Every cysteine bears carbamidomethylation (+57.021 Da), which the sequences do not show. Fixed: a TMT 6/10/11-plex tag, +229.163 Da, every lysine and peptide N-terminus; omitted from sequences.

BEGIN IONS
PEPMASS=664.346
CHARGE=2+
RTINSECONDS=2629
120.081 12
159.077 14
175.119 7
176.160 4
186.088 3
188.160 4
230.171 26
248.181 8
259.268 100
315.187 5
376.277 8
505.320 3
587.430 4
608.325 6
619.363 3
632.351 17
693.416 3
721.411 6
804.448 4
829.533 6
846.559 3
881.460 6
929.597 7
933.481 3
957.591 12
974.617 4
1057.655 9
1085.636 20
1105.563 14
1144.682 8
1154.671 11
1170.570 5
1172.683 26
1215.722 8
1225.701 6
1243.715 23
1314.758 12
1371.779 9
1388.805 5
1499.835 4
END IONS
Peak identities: y1 (175.119) | b3 (608.325) | b4 (721.411) | y8-CH4SO (933.481) | b5-CH4SO (804.448) | a4 (693.416) | parent-CH4SO^2+ (632.351) | cleaved tag (230.171)
Candidate: TYNLM[Oxidation]IGDR
Certainty: 0.90
Next best: nothing close
Mods: oxidation on M5
Backbone bonds with an ion: 3 of 8
Protein match: Cell shape-determining protein MreB (mreB, Q01465)
Precursor neutral mass: 1326.677 Da
Order not shown by the fragments: T1-N3, M5-D8

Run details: Sample species: Bacillus subtilis PY79. Conditions of this sample: strain: PY79; material: mature spores; extract: high pH reversed-phase peptide fraction; fraction: 4. Proteins were cut into peptides with trypsin. Measurements were performed with Orbitrap Fusion as the instrument.